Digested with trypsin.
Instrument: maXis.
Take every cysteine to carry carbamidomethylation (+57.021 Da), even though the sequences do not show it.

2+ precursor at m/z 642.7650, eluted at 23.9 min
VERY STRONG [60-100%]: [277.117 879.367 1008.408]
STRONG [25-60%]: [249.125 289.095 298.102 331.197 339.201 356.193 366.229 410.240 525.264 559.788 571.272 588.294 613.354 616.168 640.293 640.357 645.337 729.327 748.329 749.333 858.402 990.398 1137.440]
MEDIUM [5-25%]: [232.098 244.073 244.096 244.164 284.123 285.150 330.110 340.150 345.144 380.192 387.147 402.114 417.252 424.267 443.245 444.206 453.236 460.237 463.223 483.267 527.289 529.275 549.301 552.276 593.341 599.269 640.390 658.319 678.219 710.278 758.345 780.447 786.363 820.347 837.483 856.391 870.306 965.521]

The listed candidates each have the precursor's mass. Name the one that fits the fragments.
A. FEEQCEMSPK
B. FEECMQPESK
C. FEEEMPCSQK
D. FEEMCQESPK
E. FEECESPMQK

D, which is FEEMCQESPK. Series b and y, matched ions: 6 for A, 6 for B, 4 for C, 9 for D and 4 for E.

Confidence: secure
Peak labels: 244.164 y2; 249.125 a2; 277.117 b2; 331.197 y3; 460.237 y4; 571.272 y5-NH3; 588.294 y5; 748.329 y6; 879.367 y7; 990.398 y8-H2O; 1008.408 y8; 1137.440 y9